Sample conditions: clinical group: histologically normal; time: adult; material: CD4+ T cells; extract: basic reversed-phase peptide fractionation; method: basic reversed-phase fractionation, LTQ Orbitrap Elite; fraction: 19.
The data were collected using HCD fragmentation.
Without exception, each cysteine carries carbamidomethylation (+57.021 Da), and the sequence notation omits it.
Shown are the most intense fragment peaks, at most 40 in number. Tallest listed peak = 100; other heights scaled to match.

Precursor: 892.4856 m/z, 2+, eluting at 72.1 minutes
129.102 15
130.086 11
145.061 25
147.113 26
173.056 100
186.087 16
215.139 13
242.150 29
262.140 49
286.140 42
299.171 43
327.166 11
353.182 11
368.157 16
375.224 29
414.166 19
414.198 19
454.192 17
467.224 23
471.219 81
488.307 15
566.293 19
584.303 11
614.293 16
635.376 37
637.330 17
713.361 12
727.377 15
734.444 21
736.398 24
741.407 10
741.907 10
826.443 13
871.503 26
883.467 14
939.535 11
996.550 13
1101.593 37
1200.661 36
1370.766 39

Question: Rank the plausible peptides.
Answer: [Carbamyl]-ELQGLVTEHVFLLDK - confident

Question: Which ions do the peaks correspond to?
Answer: y1 at 147.11 | y2 at 262.14 | y3 at 375.22 | y4 at 488.31 | y5 at 635.38 | y6 at 734.44 | y7 at 871.50 | y9 at 1101.59 | y10 at 1200.66 | y12 at 1370.77 | b1 at 173.06 | b2 at 286.14 | b3 at 414.20 | b4 at 471.22 | b5 at 584.30 | y1-H2O at 129.10 | y1-NH3 at 130.09 | y13-NH3++ at 741.41 | b4-NH3 at 454.19 | b5-H2O at 566.29 | a1 at 145.06 | int(QG) at 186.09 | int(LQ) at 242.15 | int(LQG) at 299.17 | int(TEH) at 368.16 | int(VTEH) at 467.22 | y13-NH3++ isotope at 741.91

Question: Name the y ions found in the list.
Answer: y1, y2, y3, y4, y5, y6, y7, y9, y10 and y12.

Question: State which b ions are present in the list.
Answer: b1, b2, b3, b4 and b5.

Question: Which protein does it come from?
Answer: E3 ubiquitin-protein ligase RNF213 (RNF213, Q63HN8), residues 3943 to 3957.

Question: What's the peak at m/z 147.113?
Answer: Ion y1 is the peak at m/z 147.113: the last residue (K), charge 1+.